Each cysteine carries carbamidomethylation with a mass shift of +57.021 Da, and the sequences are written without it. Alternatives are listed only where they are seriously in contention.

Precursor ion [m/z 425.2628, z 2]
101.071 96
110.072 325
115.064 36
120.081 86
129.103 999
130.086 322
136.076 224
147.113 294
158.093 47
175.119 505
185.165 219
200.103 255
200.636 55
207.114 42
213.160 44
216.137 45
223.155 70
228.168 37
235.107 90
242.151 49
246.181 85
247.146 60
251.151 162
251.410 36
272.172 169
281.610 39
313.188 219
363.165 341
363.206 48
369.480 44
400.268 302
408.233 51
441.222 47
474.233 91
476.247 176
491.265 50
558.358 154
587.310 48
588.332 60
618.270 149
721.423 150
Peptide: KYAQLVK
Confidence: 99%
Modified residues: none; Molecular formula: C40H68N10O10; Calculated monoisotopic mass: 848.5120 Da; Precursor error: -1.1 ppm; Bonds covered: 6 of 6; Protein: dihydroxy-acid dehydratase (NCU04579, Q1K658); Position in protein: 580-586; Protein's organism: Neurospora crassa; Precursor neutral mass: 848.511 Da
Peak annotations: 129.10 y1-H2O, 363.17 internal YAQ, 130.09 y1-NH3, 147.11 y1, 136.08 immonium Y, 313.19 internal AQL, 476.25 internal YAQL, 558.36 y5, 721.42 y6, 101.07 immonium Q, 474.23 b4-NH3, 246.18 y2, 491.27 b4, 363.21 b3, 587.31 b5-NH3

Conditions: Taxonomy: Neurospora crassa. Protease used: trypsin. Note that the instrument was Q Exactive.